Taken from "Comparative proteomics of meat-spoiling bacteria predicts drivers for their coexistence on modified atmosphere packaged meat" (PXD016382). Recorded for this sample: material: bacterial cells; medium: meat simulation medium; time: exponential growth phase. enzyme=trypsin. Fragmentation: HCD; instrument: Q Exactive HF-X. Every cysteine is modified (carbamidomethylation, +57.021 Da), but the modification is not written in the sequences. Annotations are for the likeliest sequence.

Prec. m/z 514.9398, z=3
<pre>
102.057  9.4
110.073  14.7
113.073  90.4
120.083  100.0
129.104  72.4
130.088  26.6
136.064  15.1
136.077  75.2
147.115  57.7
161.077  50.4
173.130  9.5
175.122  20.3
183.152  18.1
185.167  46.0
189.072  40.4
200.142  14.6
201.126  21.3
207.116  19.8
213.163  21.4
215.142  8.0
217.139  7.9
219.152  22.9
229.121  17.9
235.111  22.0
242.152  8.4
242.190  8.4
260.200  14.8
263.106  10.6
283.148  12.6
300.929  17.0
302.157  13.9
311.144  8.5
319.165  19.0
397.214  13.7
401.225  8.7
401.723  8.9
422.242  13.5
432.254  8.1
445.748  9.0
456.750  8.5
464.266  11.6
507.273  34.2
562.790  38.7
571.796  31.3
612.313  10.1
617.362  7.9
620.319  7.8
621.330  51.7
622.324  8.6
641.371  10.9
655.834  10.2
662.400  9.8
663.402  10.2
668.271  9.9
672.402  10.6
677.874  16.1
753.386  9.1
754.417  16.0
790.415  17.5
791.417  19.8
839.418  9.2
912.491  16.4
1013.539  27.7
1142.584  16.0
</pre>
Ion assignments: 147.115 y1; 260.200 y2; 617.362 y5; 754.417 y6; 912.491 y8; 456.750 y8^2; 1013.539 y9; 507.273 y9^2; 1142.584 y10; 571.796 y10^2; 621.330 y11^2; 677.874 y12^2; 189.072 b2; 302.157 b3; 401.225 b4; 129.104 y1-18; 130.088 y1-17; 242.190 y2-18; 562.790 y10-18^2; 161.077 a2; 102.057 Imm-E; 110.073 Imm-H
Candidates:
* GMIVETGTHDELLK | 0.99
PTMs: none | Chemical formula: C66H111N17O23S | Calculated monoisotopic mass: 1541.7759 Da | Explained intensity: 42% | Backbone bonds with an ion: 9 of 13 | Protein match: ABC transporter ATP-binding protein (RAK27_02760, A0AAW9JVR1) | Location: 556-569 | Order not fixed by the main ion series: G1-M2, G7-T8, D10-L12